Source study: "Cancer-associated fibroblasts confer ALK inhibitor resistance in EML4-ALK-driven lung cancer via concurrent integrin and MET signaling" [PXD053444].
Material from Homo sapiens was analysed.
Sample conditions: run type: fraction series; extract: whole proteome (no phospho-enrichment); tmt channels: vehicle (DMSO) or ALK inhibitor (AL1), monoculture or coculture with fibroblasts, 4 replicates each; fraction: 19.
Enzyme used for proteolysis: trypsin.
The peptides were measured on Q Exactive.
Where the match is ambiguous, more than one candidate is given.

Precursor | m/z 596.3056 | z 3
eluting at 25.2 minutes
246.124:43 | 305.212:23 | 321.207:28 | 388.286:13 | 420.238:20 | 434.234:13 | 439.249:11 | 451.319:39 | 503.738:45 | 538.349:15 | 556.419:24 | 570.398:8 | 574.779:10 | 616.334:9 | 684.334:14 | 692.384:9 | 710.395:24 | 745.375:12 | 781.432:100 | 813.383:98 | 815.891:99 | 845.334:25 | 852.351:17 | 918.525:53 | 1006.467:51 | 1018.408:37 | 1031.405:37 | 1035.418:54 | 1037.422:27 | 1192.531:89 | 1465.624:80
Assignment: [TMTpro]-DRGEEDADGSK[TMTpro] - 0.99
Modifications: a TMTpro tag on the N-terminus and a TMTpro tag on K11
Precursor mass error: -2.3 ppm
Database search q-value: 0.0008
Organism: Homo sapiens
Fragment matches:
246.124:43 = unassigned | 305.212:23 = whole tag | 321.207:28 = unassigned | 388.286:13 = unassigned | 420.238:20 = b1 | 434.234:13 = unassigned | 439.249:11 = unassigned | 451.319:39 = y1 | 503.738:45 = b6²⁺ | 538.349:15 = y2 | 556.419:24 = unassigned | 570.398:8 = unassigned | 574.779:10 = unassigned | 616.334:9 = b3-NH3 | 684.334:14 = y10²⁺ | 692.384:9 = y4-H2O | 710.395:24 = y4 | 745.375:12 = b4-NH3 | 781.432:100 = y5 | 813.383:98 = unassigned | 815.891:99 = unassigned | 845.334:25 = unassigned | 852.351:17 = unassigned | 918.525:53 = unassigned | 1006.467:51 = b6 | 1018.408:37 = unassigned | 1031.405:37 = unassigned | 1035.418:54 = unassigned | 1037.422:27 = unassigned | 1192.531:89 = b8 | 1465.624:80 = unassigned